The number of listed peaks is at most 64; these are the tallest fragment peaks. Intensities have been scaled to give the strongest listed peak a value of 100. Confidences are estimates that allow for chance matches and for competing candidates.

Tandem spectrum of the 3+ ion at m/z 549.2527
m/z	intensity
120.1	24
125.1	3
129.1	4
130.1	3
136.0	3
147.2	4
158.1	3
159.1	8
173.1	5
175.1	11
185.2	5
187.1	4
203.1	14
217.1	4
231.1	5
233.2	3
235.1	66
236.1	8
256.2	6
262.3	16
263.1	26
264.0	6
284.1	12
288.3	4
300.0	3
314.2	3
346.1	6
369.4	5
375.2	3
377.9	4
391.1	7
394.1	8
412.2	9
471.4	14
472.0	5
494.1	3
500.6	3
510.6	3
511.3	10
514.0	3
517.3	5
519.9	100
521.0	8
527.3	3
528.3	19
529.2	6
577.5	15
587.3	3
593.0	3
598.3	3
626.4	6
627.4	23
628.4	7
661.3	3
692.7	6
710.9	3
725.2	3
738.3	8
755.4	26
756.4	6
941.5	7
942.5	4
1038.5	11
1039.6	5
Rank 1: DFMVDPWQVHESR
Confidence in the match: 0.99
Formula: C73H104N20O22S; Theoretical neutral mass: 1644.7355 Da; Explained intensity: 64%; Source protein: Indole-3-glycerol phosphate synthase (trpC, A0A7Y7QS37); Location: 118-130; Precursor neutral mass: 1644.736 Da
Peaks accounted for: y1 +R (175.1) | y2 +S (262.3) | y4 +HE (528.3) | y5 +V (627.4) | y6 +Q (755.4) | y7 +W (941.5) | y7^2+ (471.4) | y8 +P (1038.5) | y8^2+ (519.9) | y9^2+ +D (577.5) | b2 +DF (263.1) | b3 +M (394.1) | y1-NH3 (158.1) | a2 (235.1) | imm F (120.1) | imm W (159.1) | y4 iso1 (529.2) | y6 iso1 (756.4) | y7 iso1 (942.5) | y8 iso1 (1039.6)

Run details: The study covers Rhizobium sp. Leaf68 and Sphingomonas sp. Leaf257. Peptides were produced with trypsin as the protease. The mass spectrometer used was Orbitrap Fusion, with HCD as the fragmentation method. Expect fragment mass errors of up to 0.5 m/z.